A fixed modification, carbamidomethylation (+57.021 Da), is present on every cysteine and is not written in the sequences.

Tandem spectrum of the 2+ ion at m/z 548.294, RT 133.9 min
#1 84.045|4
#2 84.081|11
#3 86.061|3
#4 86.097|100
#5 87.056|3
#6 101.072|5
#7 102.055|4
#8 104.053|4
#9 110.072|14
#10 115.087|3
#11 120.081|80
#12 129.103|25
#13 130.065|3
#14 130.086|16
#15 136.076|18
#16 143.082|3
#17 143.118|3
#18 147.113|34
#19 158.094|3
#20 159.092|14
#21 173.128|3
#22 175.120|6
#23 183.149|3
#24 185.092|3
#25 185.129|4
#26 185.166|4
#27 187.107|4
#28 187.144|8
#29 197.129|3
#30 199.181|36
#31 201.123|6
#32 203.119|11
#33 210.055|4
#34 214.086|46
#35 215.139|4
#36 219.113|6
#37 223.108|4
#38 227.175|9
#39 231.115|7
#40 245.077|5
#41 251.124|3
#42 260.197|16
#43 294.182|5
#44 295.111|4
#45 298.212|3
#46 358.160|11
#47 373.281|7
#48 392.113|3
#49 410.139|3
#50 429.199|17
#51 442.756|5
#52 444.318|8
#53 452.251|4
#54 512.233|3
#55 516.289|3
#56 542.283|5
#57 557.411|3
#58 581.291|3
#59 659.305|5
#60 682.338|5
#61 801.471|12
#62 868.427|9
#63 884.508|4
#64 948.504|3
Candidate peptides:
* FM[+15.9949]DEIALLK, 99%
PTMs: oxidation on M2 | Monoisotopic mass: 1094.5682 Da | Share of listed intensity explained: 65% | Cleavages seen: 7 of 8 | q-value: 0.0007 | Protein: Uncharacterized protein ZK512.8 (ZK512.8, P34646) | Residues: 60-68 | Protein's organism: Caenorhabditis elegans | Order not shown by the fragments: E4-I5
Ion assignments:
- 147.113: y(1)
- 260.197: y(2)
- 373.281: y(3)
- 444.318: y(4)
- 801.471: y(7)
- 948.504: y(8)
- 295.111: b(2)
- 410.139: b(3)
- 129.103: y(1)-H2O
- 130.086: y(1)-NH3
- 884.508: y(8)-CH4SO
- 659.305: b(6)-CH4SO
- 516.289: parent-CH4SO++
- 185.129: int(IA)
- 199.181: int(LL-CO)
- 227.175: int(LL)
- 245.077: int(DE)
- 298.212: int(IAL)
- 358.160: int(DEI)
- 392.113: int(M[+15.9949]DE)
- 429.199: int(DEIA)
- 84.045: imm E-H2O
- 84.081: imm K-NH3
- 86.097: imm L/I
- 102.055: imm E
- 104.053: imm M
- 120.081: imm F

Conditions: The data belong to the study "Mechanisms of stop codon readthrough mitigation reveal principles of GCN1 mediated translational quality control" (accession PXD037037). Species in the dataset: Caenorhabditis elegans and Homo sapiens. Proteins were proteolysed with trypsin. Spectra were recorded on Q Exactive HF using HCD fragmentation.